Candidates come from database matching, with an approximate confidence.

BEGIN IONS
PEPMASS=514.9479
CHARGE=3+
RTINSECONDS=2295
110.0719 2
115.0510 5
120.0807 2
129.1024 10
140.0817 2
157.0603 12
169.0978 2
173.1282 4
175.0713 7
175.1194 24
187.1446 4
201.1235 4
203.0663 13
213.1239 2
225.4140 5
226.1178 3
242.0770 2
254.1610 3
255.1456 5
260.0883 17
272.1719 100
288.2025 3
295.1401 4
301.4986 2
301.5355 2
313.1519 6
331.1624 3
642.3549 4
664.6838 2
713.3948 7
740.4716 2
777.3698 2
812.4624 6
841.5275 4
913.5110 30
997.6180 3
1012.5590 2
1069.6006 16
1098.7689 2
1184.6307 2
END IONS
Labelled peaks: internal-VT-28 (173.13) | a2 (175.07) | y1 (175.12) | internal-VT (201.12) | b2 (203.07) | b3-18 (242.08) | y2-18 (254.16) | y2-17 (255.15) | b3 (260.09) | y2 (272.17)
Hits: {"SDGVTVAVLTGRDPR": "90%"}
Mods: none | Molecular formula: C64H111N21O23 | Intensity explained: 54% | Protein: Uroporphyrinogen-III C-methyltransferase (cobA, A0ABY6I2D4) | Order not fixed by the main ion series: S1-D2, V4-D13

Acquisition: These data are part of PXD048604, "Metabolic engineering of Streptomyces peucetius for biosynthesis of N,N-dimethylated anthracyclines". Sample species: Streptomyces peucetius subsp. caesius. Enzymatic digestion was performed using trypsin. The peptide ions were fragmented by HCD; the mass spectrometer was Q Exactive HF.